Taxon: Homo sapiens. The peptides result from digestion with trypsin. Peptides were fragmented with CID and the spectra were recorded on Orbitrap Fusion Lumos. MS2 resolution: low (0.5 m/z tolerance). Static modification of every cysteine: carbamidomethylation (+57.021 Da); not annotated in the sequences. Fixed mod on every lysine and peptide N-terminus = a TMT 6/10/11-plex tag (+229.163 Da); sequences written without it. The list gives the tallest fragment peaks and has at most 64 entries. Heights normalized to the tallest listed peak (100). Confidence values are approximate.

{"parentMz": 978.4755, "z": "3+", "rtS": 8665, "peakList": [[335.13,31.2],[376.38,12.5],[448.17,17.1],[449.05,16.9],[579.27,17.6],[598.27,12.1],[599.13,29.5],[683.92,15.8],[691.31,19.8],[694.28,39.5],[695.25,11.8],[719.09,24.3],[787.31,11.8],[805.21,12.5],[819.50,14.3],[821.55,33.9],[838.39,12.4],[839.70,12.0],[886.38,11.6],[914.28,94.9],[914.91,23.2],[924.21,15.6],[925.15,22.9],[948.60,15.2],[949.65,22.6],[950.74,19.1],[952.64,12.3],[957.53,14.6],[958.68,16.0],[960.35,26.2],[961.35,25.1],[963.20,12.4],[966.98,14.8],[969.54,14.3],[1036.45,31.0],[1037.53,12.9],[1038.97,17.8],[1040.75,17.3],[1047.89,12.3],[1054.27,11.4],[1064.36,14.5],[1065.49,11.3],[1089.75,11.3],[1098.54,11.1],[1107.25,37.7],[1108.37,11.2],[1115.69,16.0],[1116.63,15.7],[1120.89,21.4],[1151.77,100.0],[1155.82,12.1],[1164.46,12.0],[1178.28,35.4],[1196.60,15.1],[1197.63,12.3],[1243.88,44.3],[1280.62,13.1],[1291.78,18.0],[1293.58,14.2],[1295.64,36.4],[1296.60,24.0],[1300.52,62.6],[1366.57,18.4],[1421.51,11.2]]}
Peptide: GAGYLFGSDVVAQFNAANDIDMICR (prob. 0.99)
Modifications: only the fixed ones | Mass error: -0.1 ppm | Share of listed intensity explained: 45% | Source protein: Serine/threonine-protein phosphatase 4 catalytic subunit (PPP4C, P60510) | Order not fixed by the main ion series: G1-L5, G7-V10, Q13-F14, N15-A16, N18-I20, C24-R25
Peak identities: 335.13 y2, 448.17 y3, 579.27 y4, 694.28 y5, 1036.45 y8, 1107.25 y9, 691.31 b5, 838.39 b6, 1196.60 b10, 1295.64 b11, 1366.57 b12, 683.92 b12^2, 821.55 b14^2, 914.28 b16^2, 949.65 b17^2, 1243.88 b22^2, 1300.52 b23^2, 695.25 y5 13C, 1037.53 y8 13C, 1108.37 y9 13C, 1197.63 b10 13C, 1296.60 b11 13C